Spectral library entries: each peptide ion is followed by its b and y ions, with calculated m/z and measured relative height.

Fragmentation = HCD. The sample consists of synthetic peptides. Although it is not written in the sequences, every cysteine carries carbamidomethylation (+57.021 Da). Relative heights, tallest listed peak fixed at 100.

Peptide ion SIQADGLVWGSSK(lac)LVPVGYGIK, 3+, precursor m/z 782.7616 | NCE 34
147.11 <7> "y1"
201.12 <13> "b2"
317.22 <9> "y3"
329.18 <11> "b3"
367.22 <11> "y7(2+)"
400.22 <2> "b4"
480.28 <6> "y4"
537.30 <18> "y5"
572.27 <3> "b6"
636.37 <5> "y6"
685.35 <7> "b7"
733.42 <100> "y7"
831.47 <2> "y15(2+)"
832.49 <31> "y8"
945.58 <16> "y9"
970.50 <4> "b9"
1027.52 <2> "b10"
1145.69 <4> "y10"
1201.58 <2> "b12"
1376.78 <5> "y13"
1562.86 <3> "y14"

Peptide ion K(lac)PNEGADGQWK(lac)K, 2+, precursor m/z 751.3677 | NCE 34
147.11 <36> "y1"
298.18 <46> "b2"
347.23 <83> "y2"
412.22 <35> "b3"
533.31 <56> "y3"
541.26 <28> "b4"
598.28 <6> "b5"
602.78 <3> "y10(2+)"
651.31 <73> "y11(2+)"
661.37 <6> "y4"
669.32 <10> "b6"
718.39 <69> "y5"
784.35 <16> "b7"
833.42 <42> "y6"
841.37 <3> "b8"
904.45 <21> "y7"
961.47 <100> "y8"
969.43 <22> "b9"
1090.52 <47> "y9"
1155.51 <17> "b10"
1204.56 <72> "y10"
1301.61 <72> "y11"
1355.62 <4> "b11"

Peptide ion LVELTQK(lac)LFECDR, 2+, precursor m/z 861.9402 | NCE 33
175.12 <62> "y1"
213.16 <100> "b2"
290.15 <10> "y2"
342.20 <74> "b3"
455.29 <11> "b4"
556.33 <7> "b5"

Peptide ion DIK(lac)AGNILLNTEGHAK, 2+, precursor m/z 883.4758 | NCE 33
147.11 <17> "y1"
218.15 <14> "y2"
229.12 <28> "b2"
355.21 <16> "y3"
412.23 <45> "y4"
429.23 <100> "b3"
500.27 <15> "b4"
541.27 <17> "y5"
557.29 <6> "b5"
642.32 <26> "y6"
671.34 <8> "b6"
756.36 <57> "y7"
769.42 <7> "y14(2+)"
784.42 <24> "b7"
869.45 <67> "y8"
982.53 <91> "y9"
1095.62 <34> "y10"
1209.66 <24> "y11"
1266.68 <95> "y12"
1337.72 <92> "y13"
1537.83 <10> "y14"

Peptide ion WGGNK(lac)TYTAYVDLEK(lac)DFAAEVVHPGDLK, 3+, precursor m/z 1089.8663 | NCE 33
260.20 <23> "y2"
415.17 <16> "b4"
529.30 <100> "y5"
615.29 <20> "b5"
666.36 <62> "y6"
864.49 <19> "y8"
993.54 <23> "y9"
1064.57 <35> "y10"
1135.61 <32> "y11"
1397.71 <28> "y13"
1597.82 <23> "y14"

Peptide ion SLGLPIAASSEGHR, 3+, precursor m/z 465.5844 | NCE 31
175.12 <32> "y1"
201.12 <50> "b2"
258.14 <55> "b3"
293.14 <2> "y5(2+)"
312.18 <8> "y2"
336.66 <1> "y6(2+)"
369.20 <21> "y3"
371.23 <3> "b4"
372.18 <4> "y7(2+)"
407.69 <18> "y8(2+)"
468.28 <3> "b5"
498.24 <4> "y4"
512.76 <100> "y10(2+)"
569.30 <2> "y11(2+)"
581.37 <3> "b6"
585.27 <21> "y5"
597.81 <17> "y12(2+)"
654.36 <2> "y13(2+)"
672.31 <36> "y6"
743.34 <43> "y7"
814.38 <86> "y8"
927.46 <15> "y9"
1024.52 <17> "y10"
1026.55 <1> "b11"

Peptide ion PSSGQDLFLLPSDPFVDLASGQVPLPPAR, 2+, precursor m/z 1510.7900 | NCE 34
175.12 <26> "y1"
440.26 <43> "y4"
457.20 <63> "b5"
572.23 <53> "b6"
650.40 <29> "y6"
685.32 <26> "b7"
832.38 <39> "b8"
945.47 <24> "b9"
1205.70 <59> "y12"
1663.92 <100> "y16"
1963.03 <28> "y19"

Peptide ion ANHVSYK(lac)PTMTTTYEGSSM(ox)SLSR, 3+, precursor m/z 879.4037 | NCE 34
175.12 <100> "y1"
186.09 <15> "b2"
323.15 <14> "b3"
375.24 <22> "y3"
422.21 <53> "b4"
462.27 <66> "y4"
840.39 <41> "y8"

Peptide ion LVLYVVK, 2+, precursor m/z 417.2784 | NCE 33
147.11 <67> "y1"
213.16 <73> "b2"
246.18 <100> "y2"
326.24 <3> "b3"
345.25 <63> "y3"
489.31 <4> "b4"
508.31 <47> "y4"
621.40 <89> "y5"
720.47 <26> "y6"

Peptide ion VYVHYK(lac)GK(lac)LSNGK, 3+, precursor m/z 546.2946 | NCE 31
147.11 <22> "y1"
203.11 <3> "y4(2+)"
204.13 <36> "y2"
250.14 <1> "b4(2+)"
263.14 <40> "b2"
318.18 <27> "y3"
331.67 <1> "b5(2+)"
359.71 <3> "y6(2+)"
405.21 <86> "y4"
488.28 <4> "y8(2+)"
499.27 <13> "b4"
518.29 <73> "y5"
569.81 <9> "y9(2+)"
638.34 <100> "y10(2+)"
662.33 <14> "b5"
687.87 <71> "y11(2+)"
717.37 <1> "b11(2+)"
718.41 <10> "y6"
769.40 <100> "y12(2+)"
775.43 <54> "y7"
919.47 <9> "b7"
975.55 <30> "y8"
1119.58 <9> "b8"
1138.61 <43> "y9"
1232.67 <1> "b9"
1275.67 <10> "y10"

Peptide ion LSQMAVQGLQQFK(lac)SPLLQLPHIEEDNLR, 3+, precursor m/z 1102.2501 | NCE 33
175.12 <27> "y1"
201.12 <7> "b2"
329.18 <26> "b3"
402.25 <22> "y3"
460.22 <5> "b4"
513.25 <5> "y8(2+)"
517.27 <7> "y4"
531.26 <9> "b5"
561.78 <6> "y9(2+)"
618.32 <8> "y10(2+)"
630.33 <3> "b6"
646.32 <7> "y5"
738.89 <3> "y12(2+)"
775.36 <17> "y6"
815.41 <4> "b8"
843.96 <6> "y14(2+)"
888.44 <7> "y7"
1025.50 <7> "y8"
1122.55 <100> "y9"
1235.64 <20> "y10"
1330.22 <4> "b23(2+)"
1363.70 <16> "y11"
1387.75 <4> "y23(2+)"
1476.78 <9> "y12"
1618.83 <4> "b14"
1686.92 <23> "y14"
1773.95 <12> "y15"
1974.07 <4> "y16"

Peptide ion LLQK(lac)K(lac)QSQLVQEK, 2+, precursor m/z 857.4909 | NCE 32
147.11 <41> "y1"
227.18 <48> "b2"
276.16 <44> "y2"
355.23 <39> "b3"
372.72 <1> "y6(2+)"
404.21 <73> "y3"
442.27 <23> "b6(2+)"
503.28 <71> "y4"
549.81 <1> "b8(2+)"
555.35 <35> "b4"
580.32 <5> "y9(2+)"
606.35 <2> "b9(2+)"
616.37 <50> "y5"
680.38 <12> "y10(2+)"
719.92 <1> "b11(2+)"
744.41 <55> "y11(2+)"
744.43 <55> "y6"
755.47 <24> "b5"
784.44 <1> "b12(2+)"
800.95 <8> "y12(2+)"
831.46 <81> "y7"
883.52 <9> "b6"
959.52 <91> "y8"
970.56 <8> "b7"
1098.62 <13> "b8"
1159.63 <100> "y9"
1211.70 <6> "b9"
1310.77 <3> "b10"
1359.75 <51> "y10"
1487.81 <15> "y11"
1600.89 <1> "y12"

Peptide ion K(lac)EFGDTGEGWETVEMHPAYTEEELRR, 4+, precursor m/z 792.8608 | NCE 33
175.12 <64> "y1"
330.17 <80> "b2"
444.30 <8> "y3"
477.23 <26> "b3"
511.25 <10> "y12(3+)"
534.26 <5> "b4"
548.28 <8> "y8(2+)"
573.35 <8> "y4"
632.32 <100> "y10(2+)"
649.28 <11> "b5"
700.85 <38> "y11(2+)"
750.33 <7> "b6"
766.37 <66> "y12(2+)"
830.89 <80> "y13(2+)"
880.43 <54> "y14(2+)"
930.95 <95> "y15(2+)"
936.39 <7> "b8"
993.42 <23> "b9"
995.47 <77> "y16(2+)"
1088.51 <19> "y17(2+)"
1117.02 <70> "y18(2+)"
1181.54 <14> "y19(2+)"
1210.05 <23> "y20(2+)"
1260.58 <12> "y21(2+)"
1263.63 <24> "y10"
1346.60 <10> "y23(2+)"